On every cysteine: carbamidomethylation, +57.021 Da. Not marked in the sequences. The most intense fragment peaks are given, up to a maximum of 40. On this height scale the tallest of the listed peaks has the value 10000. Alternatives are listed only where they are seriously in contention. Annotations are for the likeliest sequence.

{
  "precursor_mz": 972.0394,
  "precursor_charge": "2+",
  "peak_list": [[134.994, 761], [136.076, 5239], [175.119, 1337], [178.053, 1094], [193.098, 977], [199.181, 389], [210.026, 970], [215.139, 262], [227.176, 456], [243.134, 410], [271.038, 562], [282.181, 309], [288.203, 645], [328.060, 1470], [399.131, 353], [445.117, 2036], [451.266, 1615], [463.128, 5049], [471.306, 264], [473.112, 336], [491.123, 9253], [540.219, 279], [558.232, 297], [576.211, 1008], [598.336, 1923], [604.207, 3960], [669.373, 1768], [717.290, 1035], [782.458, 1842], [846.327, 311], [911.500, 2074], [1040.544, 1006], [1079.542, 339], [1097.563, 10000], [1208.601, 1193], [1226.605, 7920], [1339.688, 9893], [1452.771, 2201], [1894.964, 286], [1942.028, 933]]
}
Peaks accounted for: imm(Y) 136.076, b(3) 282.181
Assignment: APLAIDEILLQDLVEYK (about even)
Observed mass: 1942.064 Da

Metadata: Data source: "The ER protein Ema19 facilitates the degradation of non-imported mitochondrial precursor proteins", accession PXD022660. The study covers Chlamydomonas reinhardtii and Saccharomyces cerevisiae. Digest: trypsin. Analysis was carried out on Q Exactive HF. Note that fragments of known charge are reported as if singly charged.